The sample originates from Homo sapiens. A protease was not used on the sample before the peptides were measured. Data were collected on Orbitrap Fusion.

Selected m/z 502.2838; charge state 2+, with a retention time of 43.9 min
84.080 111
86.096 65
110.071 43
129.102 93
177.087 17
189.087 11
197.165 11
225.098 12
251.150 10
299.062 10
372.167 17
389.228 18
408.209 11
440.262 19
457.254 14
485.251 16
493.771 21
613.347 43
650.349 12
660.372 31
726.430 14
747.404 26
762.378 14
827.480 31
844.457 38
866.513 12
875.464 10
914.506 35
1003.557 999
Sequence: KLFSHITSA [firm]
Modifications: none
Precursor mass error: +3.2 ppm
Bond coverage: 6 of 8
Protein's organism: Homo sapiens
Explained peaks: 177.087: y2 | 762.378: y7 | 875.464: y8 | 613.347: b5 | 726.430: b6 | 827.480: b7 | 914.506: b8 | 493.771: parent-NH3++ | 1003.557: parent | 84.080: imm(K-NH3) | 86.096: imm(L/I) | 110.071: imm(H)